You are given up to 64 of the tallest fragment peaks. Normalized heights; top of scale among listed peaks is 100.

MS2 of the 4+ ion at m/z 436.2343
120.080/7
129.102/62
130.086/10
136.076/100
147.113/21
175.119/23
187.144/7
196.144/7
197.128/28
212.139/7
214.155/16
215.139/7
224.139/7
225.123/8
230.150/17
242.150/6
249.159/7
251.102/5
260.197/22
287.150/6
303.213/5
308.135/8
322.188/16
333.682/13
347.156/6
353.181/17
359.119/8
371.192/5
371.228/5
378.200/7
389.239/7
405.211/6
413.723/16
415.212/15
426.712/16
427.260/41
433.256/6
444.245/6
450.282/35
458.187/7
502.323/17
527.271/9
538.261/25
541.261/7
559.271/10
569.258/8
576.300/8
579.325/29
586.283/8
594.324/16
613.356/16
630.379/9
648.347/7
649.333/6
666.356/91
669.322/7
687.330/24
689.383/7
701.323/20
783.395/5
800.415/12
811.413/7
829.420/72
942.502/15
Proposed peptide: LTKVDDQIYSEFRK
Assignment confidence: near certain
Other contenders: none found
Monoisotopic mass: 1740.9046 Da; Intensity explained: 61%; From protein: Protein PBDC1 (PBDC1, Q9BVG4); Location: 64-77; Organism: Homo sapiens; Measured neutral mass: 1740.908 Da; Residues whose order the peaks leave open: L1-T2, K3-Q7
Interpreted peaks: imm. F (120.080), y1-H2O (129.102), y1-NH3 (130.086), imm. Y (136.076), y1 (147.113), a2 (187.144), b2-H2O (197.128), int(TK-H2O) (212.139), int(QI-CO) (214.155), b2 (215.139), int(TK) (230.150), int(QI) (242.150), int(YS) (251.102), y2 (303.213), y5^2 (333.682), int(DDQ) (359.119), int(QIY) (405.211), y6^2 (415.212), y3-NH3 (433.256), int(TKVD) (444.245), y3 (450.282), int(VDDQ) (458.187), y8-NH3^2 (527.271), y4 (579.325), y5-H2O (648.347), y5-NH3 (649.333), y5 (666.356), b7 (800.415), y6-H2O (811.413), y6 (829.420), y7 (942.502)

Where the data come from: Source organism: Homo sapiens. Conditions of this sample: clinical group: histologically normal; time: fetal; material: ovary; extract: basic reversed-phase peptide fractionation; method: basic reversed-phase fractionation, LTQ Orbitrap Elite; fraction: 07. Proteolysis: trypsin. Fragment ions were generated by HCD.